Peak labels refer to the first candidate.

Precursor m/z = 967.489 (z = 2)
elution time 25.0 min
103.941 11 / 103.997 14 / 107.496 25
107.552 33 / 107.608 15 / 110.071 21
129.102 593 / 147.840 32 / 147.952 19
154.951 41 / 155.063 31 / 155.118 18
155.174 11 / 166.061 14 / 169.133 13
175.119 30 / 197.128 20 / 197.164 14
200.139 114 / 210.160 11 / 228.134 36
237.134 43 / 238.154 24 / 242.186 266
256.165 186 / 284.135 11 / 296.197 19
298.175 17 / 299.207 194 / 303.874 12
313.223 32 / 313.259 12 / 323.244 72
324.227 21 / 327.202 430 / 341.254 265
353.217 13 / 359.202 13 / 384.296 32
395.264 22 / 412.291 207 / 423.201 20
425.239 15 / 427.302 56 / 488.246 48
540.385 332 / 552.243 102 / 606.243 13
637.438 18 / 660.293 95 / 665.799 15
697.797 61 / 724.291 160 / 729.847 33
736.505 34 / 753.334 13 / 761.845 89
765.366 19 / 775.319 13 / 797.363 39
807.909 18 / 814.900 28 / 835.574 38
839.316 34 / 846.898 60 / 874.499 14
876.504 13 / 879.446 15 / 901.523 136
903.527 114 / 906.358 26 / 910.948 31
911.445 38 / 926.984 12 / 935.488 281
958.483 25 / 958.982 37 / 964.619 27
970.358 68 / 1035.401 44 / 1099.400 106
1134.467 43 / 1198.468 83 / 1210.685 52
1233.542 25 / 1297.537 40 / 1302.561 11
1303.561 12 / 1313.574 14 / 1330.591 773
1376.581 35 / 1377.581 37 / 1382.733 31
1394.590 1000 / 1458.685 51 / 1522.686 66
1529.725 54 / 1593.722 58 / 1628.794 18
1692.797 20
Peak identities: 175.119 is y1; 423.201 is y3; 552.243 is y4; 724.291 is y6; 839.316 is y7; 970.358 is y8; 1099.400 is y9; 1198.468 is y10; 1297.537 is y11; 1394.590 is y12; 697.797 is y12^2; 1522.686 is y13; 761.845 is y13^2; 1593.722 is y14; 797.363 is y14^2; 1692.797 is y15; 846.898 is y15^2; 910.948 is y16^2; 242.186 is b2; 341.254 is b3; 412.291 is b4; 540.385 is b5; 637.438 is b6; 736.505 is b7; 835.574 is b8; 964.619 is b9; 1210.685 is b11; 1382.733 is b13; 359.202 is y3-CH4SO; 488.246 is y4-CH4SO; 660.293 is y6-CH4SO; 775.319 is y7-CH4SO; 906.358 is y8-CH4SO; 1035.401 is y9-CH4SO; 1134.467 is y10-CH4SO; 1233.542 is y11-CH4SO; 1330.591 is y12-CH4SO; 1376.581 is y12-H2O; 665.799 is y12-CH4SO^2; 1458.685 is y13-CH4SO; 729.847 is y13-CH4SO^2; 753.334 is y13-NH3^2; 1529.725 is y14-CH4SO; 765.366 is y14-CH4SO^2; 1628.794 is y15-CH4SO; 814.900 is y15-CH4SO^2; 323.244 is b3-H2O; 324.227 is b3-NH3; 395.264 is b4-NH3; 313.259 is a3; 384.296 is a4; 935.488 is p-CH4SO^2; 958.483 is p-H2O^2; 958.982 is p-NH3^2; 169.133 is int(PV-CO); 197.128 is int(PV); 200.139 is int(AK); 296.197 is int(PVV); 299.207 is int(KVA); 425.239 is int(PVVE); 427.302 is int(KVAK); 911.445 is y16^2 M+1; 1377.581 is y12-H2O M+1
First choice: IKVAKPVVEMDGDEM(+15.99)TR - confident
PTMs: oxidation on M15
Elemental formula: C81H140N22O28S2
Matched intensity: 73%
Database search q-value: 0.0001
Species: Homo sapiens
Measured neutral mass: 1932.963 Da
Order not fixed by the main ion series: G12-D13, M15-T16

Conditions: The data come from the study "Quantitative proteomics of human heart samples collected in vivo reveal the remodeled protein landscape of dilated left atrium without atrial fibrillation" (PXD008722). The sample under study is from Homo sapiens. Recorded for this sample: material: right atrium biopsy; clinical group: mitral valve regurgitation; fraction: 3. The sample was digested using trypsin. Measured on Q Exactive (HCD).